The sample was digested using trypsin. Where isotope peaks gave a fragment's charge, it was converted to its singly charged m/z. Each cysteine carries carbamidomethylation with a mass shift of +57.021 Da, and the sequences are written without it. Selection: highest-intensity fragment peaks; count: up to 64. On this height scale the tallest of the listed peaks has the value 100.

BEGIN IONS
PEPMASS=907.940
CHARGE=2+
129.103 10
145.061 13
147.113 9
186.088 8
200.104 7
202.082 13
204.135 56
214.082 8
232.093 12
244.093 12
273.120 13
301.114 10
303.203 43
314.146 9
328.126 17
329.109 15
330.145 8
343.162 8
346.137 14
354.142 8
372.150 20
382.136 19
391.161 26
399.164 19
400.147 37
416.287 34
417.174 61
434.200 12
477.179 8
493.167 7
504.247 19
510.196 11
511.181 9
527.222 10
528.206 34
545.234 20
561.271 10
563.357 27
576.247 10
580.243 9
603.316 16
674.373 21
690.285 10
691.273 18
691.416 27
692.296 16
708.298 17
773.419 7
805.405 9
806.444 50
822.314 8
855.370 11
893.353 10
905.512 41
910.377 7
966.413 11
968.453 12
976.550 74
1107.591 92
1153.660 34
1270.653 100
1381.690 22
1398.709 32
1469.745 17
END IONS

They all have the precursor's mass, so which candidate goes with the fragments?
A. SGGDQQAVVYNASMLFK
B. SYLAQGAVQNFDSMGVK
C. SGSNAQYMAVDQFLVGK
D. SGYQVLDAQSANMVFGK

Option C. b and y ion matches: 3 for A, 2 for B, 20 for C and 3 for D.

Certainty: 0.99
Fragment ions: 1270.653 [y11]; 1107.591 [y10]; 976.550 [y9]; 417.174 [b5]; 204.135 [y2]; 806.444 [y7]; 303.203 [y3]; 905.512 [y8]; 400.147 [b5-17]; 528.206 [b6-17]; 416.287 [y4]; 1398.709 [y12]; 691.416 [y6]; 563.357 [y5]; 391.161 [internal DQF]; 1381.690 [y12-17]; 545.234 [b6]; 504.247 [internal DQFL]; 399.164 [b5-18]; 691.273 [b7-17]; 1469.745 [y13]; 328.126 [b4-18]; 708.298 [b7]; 329.109 [b4-17]; 346.137 [b4]; 202.082 [internal SN]; 273.120 [internal SNA]; 145.061 [b2]; 244.093 [internal DQ]; 232.093 [b3]; 527.222 [b6-18]; 690.285 [b7-18]; 129.103 [y1-18]; 893.353 [b9-17]; 147.113 [y1]; 314.146 [internal NAQ]; 822.314 [b8-17]; 343.162 [internal VDQ]; 330.145 [internal GSNA]; 186.088 [internal NA]; 214.082 [b3-18]; 200.104 [internal AQ]; 910.377 [b9]